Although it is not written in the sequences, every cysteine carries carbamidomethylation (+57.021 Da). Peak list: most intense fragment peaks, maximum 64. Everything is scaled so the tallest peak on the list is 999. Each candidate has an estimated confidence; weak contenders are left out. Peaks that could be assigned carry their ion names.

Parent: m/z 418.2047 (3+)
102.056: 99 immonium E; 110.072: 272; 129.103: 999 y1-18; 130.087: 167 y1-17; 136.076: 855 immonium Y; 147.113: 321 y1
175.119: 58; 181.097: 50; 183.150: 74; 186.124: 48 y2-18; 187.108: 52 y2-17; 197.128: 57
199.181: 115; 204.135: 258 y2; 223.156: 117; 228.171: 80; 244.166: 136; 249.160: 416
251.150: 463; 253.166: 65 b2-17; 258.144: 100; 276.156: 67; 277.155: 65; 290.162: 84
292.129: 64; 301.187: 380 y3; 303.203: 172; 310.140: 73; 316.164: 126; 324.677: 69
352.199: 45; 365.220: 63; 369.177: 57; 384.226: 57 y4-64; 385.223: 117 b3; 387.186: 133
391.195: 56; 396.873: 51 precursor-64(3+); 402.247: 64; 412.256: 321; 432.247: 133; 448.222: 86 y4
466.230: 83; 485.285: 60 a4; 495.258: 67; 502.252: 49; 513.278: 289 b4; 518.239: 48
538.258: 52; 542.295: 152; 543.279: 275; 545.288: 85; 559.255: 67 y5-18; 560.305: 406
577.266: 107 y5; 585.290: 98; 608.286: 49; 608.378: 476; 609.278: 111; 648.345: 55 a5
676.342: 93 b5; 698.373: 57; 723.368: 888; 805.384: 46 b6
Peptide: IRDQYEM(ox)PGK (99%)
Modified residues: oxidation on M7
Chemical formula: C53H85N15O18S
Explained intensity: 40%
Bonds covered: 7 of 9
Taxon: Homo sapiens
Precursor neutral mass: 1251.592 Da
Order not fixed by the main ion series: I1-D3

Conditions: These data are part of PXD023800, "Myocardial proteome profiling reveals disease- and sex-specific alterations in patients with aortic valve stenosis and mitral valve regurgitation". Species of origin: Homo sapiens. Experimental condition: run type: pooled QC; method: Q Exactive HF-X, label-free data-dependent acquisition, unfractionated. The digesting enzyme was trypsin. Fragmented using HCD.